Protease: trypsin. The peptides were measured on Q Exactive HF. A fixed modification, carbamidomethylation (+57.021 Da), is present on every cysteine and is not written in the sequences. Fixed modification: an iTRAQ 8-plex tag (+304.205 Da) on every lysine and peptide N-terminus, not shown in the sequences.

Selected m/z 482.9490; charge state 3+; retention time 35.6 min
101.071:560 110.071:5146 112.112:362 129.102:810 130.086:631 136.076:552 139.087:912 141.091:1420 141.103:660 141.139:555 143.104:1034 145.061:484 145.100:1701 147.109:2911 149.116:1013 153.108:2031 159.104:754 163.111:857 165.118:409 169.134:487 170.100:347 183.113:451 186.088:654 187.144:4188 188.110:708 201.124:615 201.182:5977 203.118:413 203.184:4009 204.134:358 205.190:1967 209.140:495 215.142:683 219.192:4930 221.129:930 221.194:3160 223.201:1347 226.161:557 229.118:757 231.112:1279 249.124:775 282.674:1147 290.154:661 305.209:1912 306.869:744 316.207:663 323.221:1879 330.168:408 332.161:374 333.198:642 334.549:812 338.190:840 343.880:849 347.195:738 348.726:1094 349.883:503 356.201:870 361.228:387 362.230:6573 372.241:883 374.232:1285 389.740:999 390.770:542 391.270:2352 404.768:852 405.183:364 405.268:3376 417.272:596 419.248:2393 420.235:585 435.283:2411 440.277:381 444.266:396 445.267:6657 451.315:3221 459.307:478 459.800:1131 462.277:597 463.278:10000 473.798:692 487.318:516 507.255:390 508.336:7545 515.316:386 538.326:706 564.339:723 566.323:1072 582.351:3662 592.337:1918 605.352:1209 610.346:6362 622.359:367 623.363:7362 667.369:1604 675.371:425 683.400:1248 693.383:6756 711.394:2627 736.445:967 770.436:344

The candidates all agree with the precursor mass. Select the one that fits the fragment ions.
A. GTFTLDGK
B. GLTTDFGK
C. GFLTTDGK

Option A.

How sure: 0.99
Marked peaks: 221.129: internal TF-CO, 226.161: y1++, 229.118: internal LD, 231.112: internal TF-H2O, 249.124: internal TF, 305.209: intact tag, 362.230: b1, 419.248: y5++, 435.283: a2, 445.267: b2-H2O, 451.315: y1, 463.278: b2, 508.336: y2, 582.351: a3, 592.337: b3-H2O, 605.352: y3-H2O, 610.346: b3, 623.363: y3, 683.400: a4, 693.383: b4-H2O, 711.394: b4, 736.445: y4